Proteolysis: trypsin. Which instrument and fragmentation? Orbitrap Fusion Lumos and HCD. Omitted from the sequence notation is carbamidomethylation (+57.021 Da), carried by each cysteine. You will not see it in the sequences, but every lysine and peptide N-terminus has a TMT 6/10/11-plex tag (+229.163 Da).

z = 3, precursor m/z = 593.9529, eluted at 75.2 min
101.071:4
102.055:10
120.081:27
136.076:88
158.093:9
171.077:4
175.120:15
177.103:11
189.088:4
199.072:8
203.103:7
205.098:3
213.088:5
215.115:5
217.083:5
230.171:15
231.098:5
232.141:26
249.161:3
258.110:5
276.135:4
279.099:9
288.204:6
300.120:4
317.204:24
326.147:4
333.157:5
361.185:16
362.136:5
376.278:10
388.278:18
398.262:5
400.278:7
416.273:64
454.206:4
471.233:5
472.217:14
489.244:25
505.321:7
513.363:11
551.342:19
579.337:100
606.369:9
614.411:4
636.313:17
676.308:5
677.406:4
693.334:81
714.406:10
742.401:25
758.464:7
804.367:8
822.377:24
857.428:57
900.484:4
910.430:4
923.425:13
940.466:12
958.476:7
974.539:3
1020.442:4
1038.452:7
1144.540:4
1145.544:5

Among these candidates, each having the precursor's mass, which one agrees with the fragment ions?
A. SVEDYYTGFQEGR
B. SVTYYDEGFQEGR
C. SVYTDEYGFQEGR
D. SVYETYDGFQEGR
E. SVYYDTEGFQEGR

Option: E; peptide: SVYYDTEGFQEGR.

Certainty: almost certain, 99%
Ion assignments: 101.071 is Imm-Q, 102.055 is Imm-E, 120.081 is Imm-F, 136.076 is Imm-Y, 158.093 is y1-NH3, 175.120 is y1, 177.103 is internal GF-CO, 189.088 is internal DT-CO, 199.072 is internal DT-H2O, 203.103 is internal TE-CO, 205.098 is internal GF, 213.088 is internal TE-H2O, 215.115 is y2-NH3, 217.083 is internal DT, 230.171 is whole tag, 231.098 is internal TE, 232.141 is y2, 258.110 is internal QE, 276.135 is internal FQ, 279.099 is internal YD, 317.204 is b1, 333.157 is internal GFQ, 361.185 is y3, 388.278 is a2, 398.262 is b2-H2O, 416.273 is b2, 471.233 is y4-H2O, 472.217 is y4-NH3, 489.244 is y4, 551.342 is a3, 579.337 is b3, 636.313 is y5, 676.308 is y6-NH3, 693.334 is y6, 714.406 is a4, 742.401 is b4, 804.367 is y7-H2O, 822.377 is y7, 857.428 is b5, 923.425 is y8, 940.466 is b6-H2O, 958.476 is b6, 1020.442 is y9-H2O, 1038.452 is y9, 1144.540 is b8, 1145.544 is b8 iso1